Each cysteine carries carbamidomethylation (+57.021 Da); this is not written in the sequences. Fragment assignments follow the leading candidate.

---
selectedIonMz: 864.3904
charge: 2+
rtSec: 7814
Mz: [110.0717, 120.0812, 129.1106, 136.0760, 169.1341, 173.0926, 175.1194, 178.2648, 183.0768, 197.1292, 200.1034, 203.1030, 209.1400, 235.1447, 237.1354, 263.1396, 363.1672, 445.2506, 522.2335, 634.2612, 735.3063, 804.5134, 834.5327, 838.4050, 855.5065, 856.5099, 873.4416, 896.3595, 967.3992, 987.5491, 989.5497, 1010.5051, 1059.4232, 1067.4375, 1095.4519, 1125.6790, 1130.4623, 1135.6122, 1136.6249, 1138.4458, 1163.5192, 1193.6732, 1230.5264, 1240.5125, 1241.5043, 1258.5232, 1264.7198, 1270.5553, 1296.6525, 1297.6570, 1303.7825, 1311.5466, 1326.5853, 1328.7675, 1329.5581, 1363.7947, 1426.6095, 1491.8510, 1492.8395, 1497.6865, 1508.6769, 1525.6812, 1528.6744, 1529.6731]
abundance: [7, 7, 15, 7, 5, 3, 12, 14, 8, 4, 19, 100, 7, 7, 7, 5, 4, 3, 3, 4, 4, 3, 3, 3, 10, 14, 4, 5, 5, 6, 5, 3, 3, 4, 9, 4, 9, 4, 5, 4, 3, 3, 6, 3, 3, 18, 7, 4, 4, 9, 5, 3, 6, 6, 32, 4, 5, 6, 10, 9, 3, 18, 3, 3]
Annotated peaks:
110.0717,immonium H
120.0812,immonium F
136.0760,immonium Y
169.1341,int. PV-CO
183.0768,b2-NH3
197.1292,int. PV
200.1034,b2
203.1030,y2
363.1672,b3
1095.4519,b9
1230.5264,a10
1240.5125,b10-H2O
1241.5043,b10-NH3
1258.5232,b10
1311.5466,b11-H2O
1329.5581,b11
1426.6095,b12
1497.6865,a13
1525.6812,b13
1528.6744,y13
1529.6731,y13 isotope
Proposed peptides:
#1 AQYTMTFDHYAPVPS [0.98]
PTMs: none
Precursor mass error: +0.1 ppm
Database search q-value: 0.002
Observed mass: 1726.766 Da

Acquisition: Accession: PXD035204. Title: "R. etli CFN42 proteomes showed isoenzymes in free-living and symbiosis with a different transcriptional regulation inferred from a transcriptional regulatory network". The sample was sourced from Rhizobium etli CFN 42. Cells lysed in urea/CHAPS, reduced, alkylated with IAA, ethanol-precipitated, lysines chemically acetylated, trypsin-digested, SDC removed; nano-LC-MS/MS on Orbitrap, MaxQuant label-free identification. The sample: strain: CFN42; material: free-living cells; setting: free-living culture; time: 6 h growth; medium: minimal medium with ammonium chloride and succinate. Digestion: trypsin. Peptides were fragmented with HCD and the spectra were recorded on LTQ.